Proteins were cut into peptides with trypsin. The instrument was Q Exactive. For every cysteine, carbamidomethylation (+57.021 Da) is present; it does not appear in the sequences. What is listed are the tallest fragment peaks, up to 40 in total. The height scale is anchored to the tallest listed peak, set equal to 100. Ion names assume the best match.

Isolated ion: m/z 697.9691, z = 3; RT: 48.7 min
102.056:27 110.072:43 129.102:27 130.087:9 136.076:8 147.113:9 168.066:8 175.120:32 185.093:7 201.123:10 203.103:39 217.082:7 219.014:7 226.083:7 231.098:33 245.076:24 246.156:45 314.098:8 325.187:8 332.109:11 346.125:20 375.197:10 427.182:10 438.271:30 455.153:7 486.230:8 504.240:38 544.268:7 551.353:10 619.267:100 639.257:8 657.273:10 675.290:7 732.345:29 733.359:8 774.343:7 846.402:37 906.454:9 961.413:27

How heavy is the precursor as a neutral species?
The neutral mass is 2090.885 Da, from (m/z − 1.00728) × 3.

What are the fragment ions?
175.120 [y1 +R] | 246.156 [y2 +A] | 375.197 [y3 +E] | 504.240 [y4 +E] | 619.267 [y5 +D] | 732.345 [y6 +I] | 846.402 [y7 +N] | 961.413 [y8 +D] | 231.098 [b2 +TE] | 346.125 [b3 +D] | 675.290 [b6 +ESL] | 774.343 [b7 +V] | 486.230 [y4-H2O] | 657.273 [b6-H2O] | 203.103 [a2] | 201.123 [int SL] | 217.082 [int ES] | 245.076 [int ED] | 314.098 [int DES-H2O] | 332.109 [int DES] | 102.056 [E immonium]

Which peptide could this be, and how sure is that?
TEDESLVENNDNIDEEAR 99%

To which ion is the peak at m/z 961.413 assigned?
m/z 961.413 corresponds to y8, i.e. the last 8 residues (DNIDEEAR), charge 1+.